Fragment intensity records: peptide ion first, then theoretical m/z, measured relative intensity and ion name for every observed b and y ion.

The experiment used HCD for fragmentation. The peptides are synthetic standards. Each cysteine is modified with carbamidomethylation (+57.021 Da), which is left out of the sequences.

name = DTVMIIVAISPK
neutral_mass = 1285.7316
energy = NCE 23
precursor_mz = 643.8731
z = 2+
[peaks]
147.11 (7%) = y1
217.08 (23%) = b2
244.17 (27%) = y2
316.15 (53%) = b3
331.20 (82%) = y3
444.28 (14%) = y4
447.19 (48%) = b4
486.30 (5%) = y9^2+
515.32 (34%) = y5
535.84 (12%) = y10^2+
560.27 (38%) = b5
614.39 (43%) = y6
673.36 (18%) = b6
727.47 (100%) = y7
772.43 (12%) = b7
840.56 (77%) = y8
843.46 (31%) = b8
956.55 (18%) = b9
971.60 (92%) = y9
1043.58 (9%) = b10
1070.66 (15%) = y10

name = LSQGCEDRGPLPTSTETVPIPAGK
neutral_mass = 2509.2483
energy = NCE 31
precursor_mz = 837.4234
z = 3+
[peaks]
147.11 (1%) = y1
201.12 (5%) = b2
204.13 (11%) = y2
275.17 (4%) = y3
372.22 (100%) = y4
386.20 (1%) = b4
485.31 (2%) = y5
502.22 (1%) = b9^2+
550.74 (3%) = b10^2+
582.36 (47%) = y6
607.29 (2%) = b11^2+
649.35 (5%) = y13^2+
655.81 (1%) = b12^2+
681.43 (7%) = y7
706.34 (1%) = b13^2+
782.48 (10%) = y8
860.98 (2%) = y17^2+
911.52 (6%) = y9
946.40 (2%) = b8
983.02 (1%) = y19^2+
1003.43 (4%) = b9
1012.57 (6%) = y10
1063.03 (1%) = y20^2+
1091.54 (7%) = y21^2+
1099.60 (7%) = y11
1155.57 (1%) = y22^2+
1199.09 (2%) = y23^2+
1200.65 (3%) = y12
1213.56 (30%) = b11
1297.70 (7%) = y13
1411.66 (2%) = b13

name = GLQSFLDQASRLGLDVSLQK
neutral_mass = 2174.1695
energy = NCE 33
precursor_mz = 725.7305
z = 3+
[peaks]
147.11 (17%) = y1
171.11 (25%) = b2
275.17 (15%) = y2
299.17 (33%) = b3
386.20 (4%) = b4
388.26 (9%) = y3
475.29 (17%) = y4
574.36 (21%) = y5
608.36 (20%) = y11^2+
643.88 (9%) = y12^2+
689.38 (11%) = y6
707.90 (29%) = y13^2+
765.42 (49%) = y14^2+
821.96 (49%) = y15^2+
859.49 (4%) = y8
895.49 (40%) = y16^2+
939.01 (100%) = y17^2+
1003.04 (11%) = y18^2+
1215.71 (19%) = y11

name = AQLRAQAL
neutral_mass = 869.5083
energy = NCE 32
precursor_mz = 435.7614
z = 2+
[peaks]
132.10 (51%) = y1
200.10 (41%) = b2
203.14 (16%) = y2
334.70 (6%) = b6^2+
469.29 (19%) = b4
540.33 (16%) = b5
558.34 (26%) = y5
668.38 (49%) = b6
671.42 (100%) = y6
739.42 (26%) = b7

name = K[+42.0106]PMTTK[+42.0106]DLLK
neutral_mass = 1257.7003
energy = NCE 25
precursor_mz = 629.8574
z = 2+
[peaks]
147.11 (29%) = y1
260.20 (16%) = y2
268.17 (46%) = b2
373.28 (22%) = y3
399.21 (46%) = b3
443.72 (4%) = b7^2+
488.31 (4%) = y4
496.28 (14%) = y8^2+
500.25 (21%) = b4
544.80 (93%) = y9^2+
601.30 (4%) = b5
658.41 (12%) = y5
759.46 (33%) = y6
771.41 (5%) = b6
860.51 (68%) = y7
886.43 (29%) = b7
991.55 (84%) = y8
999.52 (22%) = b8
1088.60 (100%) = y9
1112.60 (24%) = b9

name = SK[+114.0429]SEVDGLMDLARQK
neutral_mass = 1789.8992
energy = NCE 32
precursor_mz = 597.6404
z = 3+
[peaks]
147.11 (16%) = y1
308.20 (12%) = y5^2+
330.18 (21%) = b2
431.27 (7%) = y3
487.78 (5%) = y8^2+
502.31 (28%) = y4
516.29 (18%) = y9^2+
573.80 (15%) = y10^2+
615.39 (37%) = y5
623.33 (19%) = y11^2+
687.86 (17%) = y12^2+
730.42 (72%) = y6
731.37 (100%) = y13^2+
817.37 (27%) = b7
861.46 (66%) = y7
930.45 (14%) = b8
1031.57 (21%) = y9
1146.59 (26%) = y10
1245.66 (7%) = y11

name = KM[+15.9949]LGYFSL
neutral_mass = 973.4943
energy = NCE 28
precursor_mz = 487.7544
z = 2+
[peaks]
132.10 (62%) = y1
219.13 (100%) = y2
276.14 (7%) = b2
366.20 (7%) = y3
389.22 (9%) = b3
422.21 (7%) = b7^2+
446.24 (6%) = b4
609.31 (59%) = b5
756.37 (70%) = b6
843.41 (39%) = b7

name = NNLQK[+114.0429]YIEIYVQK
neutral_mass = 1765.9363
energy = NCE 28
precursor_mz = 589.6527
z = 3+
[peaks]
147.11 (9%) = y1
229.09 (32%) = b2
269.16 (2%) = y4^2+
275.17 (15%) = y2
325.70 (3%) = y5^2+
342.18 (18%) = b3
356.69 (3%) = b5^2+
374.24 (15%) = y3
438.22 (3%) = b6^2+
446.76 (4%) = y7^2+
470.24 (13%) = b4
528.29 (2%) = y8^2+
537.30 (39%) = y4
559.29 (6%) = b8^2+
649.36 (13%) = y9^2+
650.39 (44%) = y5
712.37 (8%) = b5
713.39 (13%) = y10^2+
769.93 (22%) = y11^2+
779.43 (100%) = y6
826.95 (6%) = y12^2+
875.44 (26%) = b6
892.51 (34%) = y7
988.52 (3%) = b7
1055.58 (16%) = y8
1117.56 (5%) = b8
1297.72 (3%) = y9